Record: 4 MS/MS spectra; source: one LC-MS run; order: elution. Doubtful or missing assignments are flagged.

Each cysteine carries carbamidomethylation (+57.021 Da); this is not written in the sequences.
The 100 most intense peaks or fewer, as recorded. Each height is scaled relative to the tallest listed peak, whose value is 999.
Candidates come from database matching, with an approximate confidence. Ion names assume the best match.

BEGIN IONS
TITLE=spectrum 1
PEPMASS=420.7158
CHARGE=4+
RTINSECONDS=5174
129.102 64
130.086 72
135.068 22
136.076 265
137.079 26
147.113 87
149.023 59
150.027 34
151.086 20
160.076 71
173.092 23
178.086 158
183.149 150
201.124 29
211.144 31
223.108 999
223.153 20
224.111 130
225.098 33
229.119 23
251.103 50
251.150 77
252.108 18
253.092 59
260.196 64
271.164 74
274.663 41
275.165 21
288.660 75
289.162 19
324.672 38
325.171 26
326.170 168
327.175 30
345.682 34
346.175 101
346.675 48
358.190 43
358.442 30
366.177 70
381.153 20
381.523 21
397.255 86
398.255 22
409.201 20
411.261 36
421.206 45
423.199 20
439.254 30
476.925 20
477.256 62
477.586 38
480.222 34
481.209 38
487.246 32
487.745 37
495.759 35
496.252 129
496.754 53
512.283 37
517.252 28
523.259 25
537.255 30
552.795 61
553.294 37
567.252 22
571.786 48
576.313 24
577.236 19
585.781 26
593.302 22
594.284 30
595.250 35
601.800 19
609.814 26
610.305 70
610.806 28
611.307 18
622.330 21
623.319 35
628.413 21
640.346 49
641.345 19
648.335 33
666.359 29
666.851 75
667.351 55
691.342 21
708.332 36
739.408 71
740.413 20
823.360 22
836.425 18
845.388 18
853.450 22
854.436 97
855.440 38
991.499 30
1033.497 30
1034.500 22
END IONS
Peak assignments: 147.113 -> y1+ +K; 260.196 -> y2+ +L; 397.255 -> y3+ +H; 512.283 -> y4+ +D; 640.346 -> y5+ +Q; 739.408 -> y6+ +V; 854.436 -> y7+ +S[Formyl]; 991.499 -> y8+ +H; 496.252 -> y8++; 552.795 -> y9++ +I; 610.305 -> y10++ +D; 666.851 -> y11++ +L; 477.256 -> y12+++ +P; 358.190 -> y12++++; 251.103 -> b2+ +SY; 129.102 -> y1-H2O+; 130.086 -> y1-NH3+; 622.330 -> y5-H2O+; 623.319 -> y5-NH3+; 836.425 -> y7-H2O+; 487.246 -> y8-H2O++; 487.745 -> y8-NH3++; 601.800 -> y10-NH3++; 223.108 -> a2+; 183.149 -> int PL-CO; 201.124 -> int LD-CO; 211.144 -> int PL; 225.098 -> int HS[Formyl]-CO; 229.119 -> int LD; 251.150 -> int IH; 253.092 -> int HS[Formyl]; 326.170 -> int PLD; 366.177 -> int DIH; 381.153 -> int QDH; 439.254 -> int PLDI; 480.222 -> int HS[Formyl]VQ; 576.313 -> int PLDIH; 691.342 -> int PLDIHS[Formyl]; 136.076 -> immonium Y; 137.079 -> immonium Y isotope; 224.111 -> a2+ isotope; 252.108 -> b2+ isotope; 327.175 -> int PLD isotope; 358.442 -> y12++++ isotope; 398.255 -> y3+ isotope; 477.586 -> y12+++ isotope; 496.754 -> y8++ isotope; 553.294 -> y9++ isotope; 610.806 -> y10++ isotope; 611.307 -> y10++ 2nd isotope; 641.345 -> y5+ isotope; 667.351 -> y11++ isotope; 740.413 -> y6+ isotope; 855.440 -> y7+ isotope
Possible sequences:
  SYPLDIHS[Formyl]VQDHLK	90%
PTMs: formylation on S8
Chemical formula: C75H114N20O24
Residues the ladder does not order: S1-Y2

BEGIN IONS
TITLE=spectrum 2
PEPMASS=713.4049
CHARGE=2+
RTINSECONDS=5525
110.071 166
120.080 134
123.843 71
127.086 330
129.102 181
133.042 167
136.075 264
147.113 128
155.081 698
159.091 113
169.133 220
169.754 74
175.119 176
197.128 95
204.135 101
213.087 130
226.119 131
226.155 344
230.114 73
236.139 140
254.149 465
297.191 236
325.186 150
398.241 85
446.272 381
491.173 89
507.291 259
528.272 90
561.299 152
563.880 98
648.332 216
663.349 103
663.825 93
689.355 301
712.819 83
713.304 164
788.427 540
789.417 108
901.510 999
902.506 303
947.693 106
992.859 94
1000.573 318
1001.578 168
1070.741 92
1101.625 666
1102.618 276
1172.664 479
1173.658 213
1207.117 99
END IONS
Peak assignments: 689.355 -> y6+; 788.427 -> y7+ +V; 901.510 -> y8+ +L; 1000.573 -> y9+ +V; 1101.625 -> y10+ +T; 1172.664 -> y11+ +A; 155.081 -> b2+ +GP; 254.149 -> b3+ +V; 325.186 -> b4+ +A; 236.139 -> b3-H2O+; 507.291 -> b6-H2O+; 127.086 -> a2+; 226.155 -> a3+; 297.191 -> a4+; 169.133 -> int PV-CO; 197.128 -> int PV; 902.506 -> y8+ isotope; 1001.578 -> y9+ isotope; 1173.658 -> y11+ isotope
Possible sequences:
  GPVATVLVREGTLN	99%
PTMs: none
Chemical formula: C62H108N18O20
Residues the ladder does not order: G1-P2, R9-N14

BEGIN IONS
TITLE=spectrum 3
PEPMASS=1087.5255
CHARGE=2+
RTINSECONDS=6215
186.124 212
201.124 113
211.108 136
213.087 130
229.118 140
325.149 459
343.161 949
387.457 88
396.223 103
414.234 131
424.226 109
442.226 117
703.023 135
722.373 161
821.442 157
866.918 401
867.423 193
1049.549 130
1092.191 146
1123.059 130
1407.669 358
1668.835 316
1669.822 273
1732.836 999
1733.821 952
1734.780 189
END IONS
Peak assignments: none made
Possible sequences: no confident match

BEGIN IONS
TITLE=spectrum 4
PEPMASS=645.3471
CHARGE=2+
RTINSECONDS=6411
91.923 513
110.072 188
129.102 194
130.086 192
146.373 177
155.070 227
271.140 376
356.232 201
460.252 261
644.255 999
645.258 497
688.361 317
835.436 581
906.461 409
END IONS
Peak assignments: 460.252 -> y4+; 688.361 -> y6+ +LD; 835.436 -> y7+ +F; 906.461 -> y8+ +A; 271.140 -> b3+ +VGN; 129.102 -> a2+
Possible sequences:
  VGNLAFLDVT[Formyl]GR	35%

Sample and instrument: The proteins underwent trypsin digestion. The instrument in this experiment was Q Exactive; ions were fragmented by HCD.